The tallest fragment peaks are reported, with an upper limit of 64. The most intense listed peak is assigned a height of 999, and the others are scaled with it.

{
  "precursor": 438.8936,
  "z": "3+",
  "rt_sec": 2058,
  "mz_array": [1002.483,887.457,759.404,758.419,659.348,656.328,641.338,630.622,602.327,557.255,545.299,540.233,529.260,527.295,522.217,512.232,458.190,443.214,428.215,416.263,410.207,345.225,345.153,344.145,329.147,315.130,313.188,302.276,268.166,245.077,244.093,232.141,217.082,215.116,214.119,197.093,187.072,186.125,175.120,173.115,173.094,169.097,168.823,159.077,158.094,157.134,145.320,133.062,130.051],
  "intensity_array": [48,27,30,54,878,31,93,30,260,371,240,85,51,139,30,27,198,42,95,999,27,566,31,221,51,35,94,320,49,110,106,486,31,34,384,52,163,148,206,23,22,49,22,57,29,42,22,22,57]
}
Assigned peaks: 175.120 -> y(1) +R; 232.141 -> y(2) +G; 345.225 -> y(3) +L; 173.115 -> y(3)^2+; 416.263 -> y(4) +A; 545.299 -> y(5) +E; 602.327 -> y(6) +G; 659.348 -> y(7) +G; 758.419 -> y(8) +V; 887.457 -> y(9) +E; 1002.483 -> y(10) +D; 214.119 -> b(2) +VN; 313.188 -> b(3) +V; 428.215 -> b(4) +D; 557.255 -> b(5) +E; 656.328 -> b(6) +V; 158.094 -> y(1)-17; 215.116 -> y(2)-17; 527.295 -> y(5)-18; 641.338 -> y(7)-18; 197.093 -> b(2)-17; 410.207 -> b(4)-18; 540.233 -> b(5)-17; 186.125 -> a(2); 529.260 -> a(5); 159.077 -> int(GE-28); 187.072 -> int(GE); 217.082 -> int(DE-28); 244.093 -> int(GGE); 245.077 -> int(DE); 315.130 -> int(GGEA); 329.147 -> int(NVD); 344.145 -> int(VDE); 443.214 -> int(VDEV); 458.190 -> int(NVDE)
Shortlist:
1) VNVDEVGGEALGR: confident
Modified residues: none | Theoretical neutral mass: 1313.6575 Da | Mass error: +1.1 ppm | Intensity explained: 90% | Cleavages seen: 11 of 12 | Source protein: Hemoglobin subunit beta (HBB, P68871) | Species: Homo sapiens | Stretches of unproven order: V1-N2

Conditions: Sample source (organism): Homo sapiens. Sample conditions: material: sural nerve. Digestion of the proteins employed trypsin. Tandem mass spectra were obtained on Q Exactive HF by means of HCD fragmentation.